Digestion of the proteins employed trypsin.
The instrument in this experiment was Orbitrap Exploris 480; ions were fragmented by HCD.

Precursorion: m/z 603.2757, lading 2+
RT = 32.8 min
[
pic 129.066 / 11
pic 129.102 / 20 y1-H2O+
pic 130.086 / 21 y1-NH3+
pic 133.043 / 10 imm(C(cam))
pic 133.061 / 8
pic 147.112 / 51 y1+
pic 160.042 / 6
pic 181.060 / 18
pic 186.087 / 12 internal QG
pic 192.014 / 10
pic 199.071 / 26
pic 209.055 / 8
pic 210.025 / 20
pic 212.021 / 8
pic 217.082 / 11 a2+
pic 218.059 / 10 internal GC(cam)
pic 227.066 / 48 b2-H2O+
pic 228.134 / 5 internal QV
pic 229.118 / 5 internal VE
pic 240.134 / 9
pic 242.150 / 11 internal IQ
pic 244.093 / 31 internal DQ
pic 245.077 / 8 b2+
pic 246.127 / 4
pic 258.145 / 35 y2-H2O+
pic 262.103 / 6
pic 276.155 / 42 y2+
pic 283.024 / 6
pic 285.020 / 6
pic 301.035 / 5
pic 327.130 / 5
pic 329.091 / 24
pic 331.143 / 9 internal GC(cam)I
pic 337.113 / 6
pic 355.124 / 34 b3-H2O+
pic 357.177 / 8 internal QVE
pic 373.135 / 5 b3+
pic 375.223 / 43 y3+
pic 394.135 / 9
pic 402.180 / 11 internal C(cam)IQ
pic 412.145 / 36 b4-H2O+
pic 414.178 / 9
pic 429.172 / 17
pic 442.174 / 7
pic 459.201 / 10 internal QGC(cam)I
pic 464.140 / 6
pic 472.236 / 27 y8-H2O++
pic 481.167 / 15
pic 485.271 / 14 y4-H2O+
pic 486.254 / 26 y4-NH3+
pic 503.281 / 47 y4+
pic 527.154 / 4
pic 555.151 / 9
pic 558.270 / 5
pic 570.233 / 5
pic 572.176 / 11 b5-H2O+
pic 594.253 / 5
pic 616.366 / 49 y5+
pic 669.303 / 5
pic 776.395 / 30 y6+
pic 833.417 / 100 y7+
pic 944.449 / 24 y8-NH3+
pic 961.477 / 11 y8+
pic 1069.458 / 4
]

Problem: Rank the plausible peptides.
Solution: EDQGC(cam)IQVEK (prob. 0.99)

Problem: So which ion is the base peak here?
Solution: m/z 833.417: y7+, the last 7 residues (GCIQVEK), charge 1+.